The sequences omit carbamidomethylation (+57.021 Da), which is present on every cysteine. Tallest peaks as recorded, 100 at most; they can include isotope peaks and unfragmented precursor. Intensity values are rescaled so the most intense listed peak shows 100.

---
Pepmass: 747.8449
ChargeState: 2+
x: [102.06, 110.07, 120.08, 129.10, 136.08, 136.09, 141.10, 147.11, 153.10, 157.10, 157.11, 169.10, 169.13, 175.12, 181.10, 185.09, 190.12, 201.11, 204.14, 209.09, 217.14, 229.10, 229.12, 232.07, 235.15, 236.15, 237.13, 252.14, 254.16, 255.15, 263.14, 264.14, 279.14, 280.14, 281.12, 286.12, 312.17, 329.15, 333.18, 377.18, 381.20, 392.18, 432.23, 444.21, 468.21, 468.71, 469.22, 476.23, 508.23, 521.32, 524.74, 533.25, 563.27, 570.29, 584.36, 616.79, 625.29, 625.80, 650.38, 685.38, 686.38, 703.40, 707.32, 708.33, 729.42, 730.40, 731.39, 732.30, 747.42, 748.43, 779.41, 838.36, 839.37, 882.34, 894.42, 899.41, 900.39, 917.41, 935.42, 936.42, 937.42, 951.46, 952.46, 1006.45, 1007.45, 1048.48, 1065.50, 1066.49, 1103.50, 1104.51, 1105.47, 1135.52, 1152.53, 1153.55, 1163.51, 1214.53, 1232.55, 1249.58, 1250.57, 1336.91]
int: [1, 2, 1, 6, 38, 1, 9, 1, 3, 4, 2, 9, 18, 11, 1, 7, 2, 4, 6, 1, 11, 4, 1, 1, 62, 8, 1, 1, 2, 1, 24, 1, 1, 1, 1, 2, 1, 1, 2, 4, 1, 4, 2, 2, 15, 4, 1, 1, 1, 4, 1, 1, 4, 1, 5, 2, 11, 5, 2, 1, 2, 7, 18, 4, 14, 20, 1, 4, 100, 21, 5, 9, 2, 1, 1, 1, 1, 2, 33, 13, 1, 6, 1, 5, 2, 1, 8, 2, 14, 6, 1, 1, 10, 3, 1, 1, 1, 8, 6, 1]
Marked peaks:
147.11 y_1 +K
204.14 y_2 +G
333.18 y_3 +E
563.27 y_5 +TE
707.32 y_7 +GS
838.36 y_8 +M
935.42 y_9 +P
468.21 y_9²⁺
1006.45 y_10 +A
1103.50 y_11 +P
1232.55 y_12 +E
263.14 b_2 +YV
392.18 b_3 +E
129.10 y_1-H2O
444.21 y_4-H2O
917.41 y_9-H2O
1214.53 y_12-H2O
235.15 a_2
141.10 PA-CO internal
169.10 PA internal
201.11 PM-CO internal
229.10 PM internal
229.12 VE internal
286.12 PMG internal
102.06 immonium E
136.08 immonium Y
236.15 a_2 isotope
264.14 b_2 isotope
468.71 y_9²⁺ isotope
469.22 y_9²⁺ 2nd isotope
708.33 y_7 isotope
839.37 y_8 isotope
936.42 y_9 isotope
937.42 y_9 2nd isotope
1007.45 y_10 isotope
1104.51 y_11 isotope
Sequences that fit: {"YVEPAPMGSTEEGK": "99%"}
Modifications: none
Chemical formula: C64H99N15O24S
Mass error: +3.0 ppm
Matched intensity: 48%
Cleavages seen: 10 of 13
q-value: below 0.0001
Protein match: Inorganic phosphate transporter (NCU08743, Q7SCF2)
Measured neutral mass: 1493.675 Da

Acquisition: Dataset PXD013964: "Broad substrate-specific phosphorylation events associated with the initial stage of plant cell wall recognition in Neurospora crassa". Organism: Neurospora crassa. Conditions of this sample: strain: FGSC 2489; genotype: wild type; medium: Vogel's salts, pre-grown on 2% sucrose; treatment: D-xylose; dose: 2 mM; time: 2 minute. Digested with trypsin. The data come from Q Exactive.